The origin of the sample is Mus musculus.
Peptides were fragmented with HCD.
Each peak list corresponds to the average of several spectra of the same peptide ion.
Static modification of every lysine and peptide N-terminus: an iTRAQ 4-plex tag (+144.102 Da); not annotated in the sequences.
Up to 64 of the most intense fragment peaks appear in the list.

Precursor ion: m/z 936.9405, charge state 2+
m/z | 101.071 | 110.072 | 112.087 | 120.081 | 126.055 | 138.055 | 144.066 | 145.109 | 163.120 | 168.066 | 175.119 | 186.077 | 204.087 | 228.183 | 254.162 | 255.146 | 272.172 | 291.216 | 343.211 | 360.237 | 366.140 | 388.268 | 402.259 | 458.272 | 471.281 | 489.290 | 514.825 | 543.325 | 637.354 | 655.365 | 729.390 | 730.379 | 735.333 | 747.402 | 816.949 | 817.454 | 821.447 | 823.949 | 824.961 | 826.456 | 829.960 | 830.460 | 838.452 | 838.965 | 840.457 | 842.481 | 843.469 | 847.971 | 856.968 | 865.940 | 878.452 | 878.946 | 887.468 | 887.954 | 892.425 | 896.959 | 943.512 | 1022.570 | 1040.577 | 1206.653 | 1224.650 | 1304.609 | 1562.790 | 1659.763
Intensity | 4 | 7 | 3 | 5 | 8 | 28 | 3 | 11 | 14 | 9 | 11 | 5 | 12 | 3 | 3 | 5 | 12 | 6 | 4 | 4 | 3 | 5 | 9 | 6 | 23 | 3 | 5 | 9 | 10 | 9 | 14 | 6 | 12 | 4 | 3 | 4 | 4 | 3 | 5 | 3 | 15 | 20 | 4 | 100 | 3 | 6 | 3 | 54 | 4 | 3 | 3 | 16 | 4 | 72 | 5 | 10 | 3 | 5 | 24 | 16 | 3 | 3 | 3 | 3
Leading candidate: TRS[Phospho]PS[Phospho]PTLGESLAPR
Reliability: probable, 95%
Mods: phosphorylation on S3 and phosphorylation on S5
Explained intensity: 36%
Cleavages seen: 9 of 14
Protein match: Pleckstrin homology-like domain family B member 1 (Phldb1, Q6PDH0)
Taxon: Mus musculus
Order taken from the database: T1-R2, S3-S5, G9-E10, S11-L12
Annotation:
- 887.95: precursor-H3PO4++
- 1040.58: y10
- 471.28: b3-H3PO4
- 1206.65: y12-H3PO4
- 729.39: y7
- 735.33: b5-H3PO4
- 272.17: y2
- 145.11: cleaved tag
- 175.12: y1
- 402.26: b2
- 543.33: y5
- 842.48: y8
- 255.15: y2-NH3
- 1022.57: y10-H2O
- 343.21: y3
- 943.51: y9
- 254.16: y2-H2O
- 112.09: imm(R-NH3)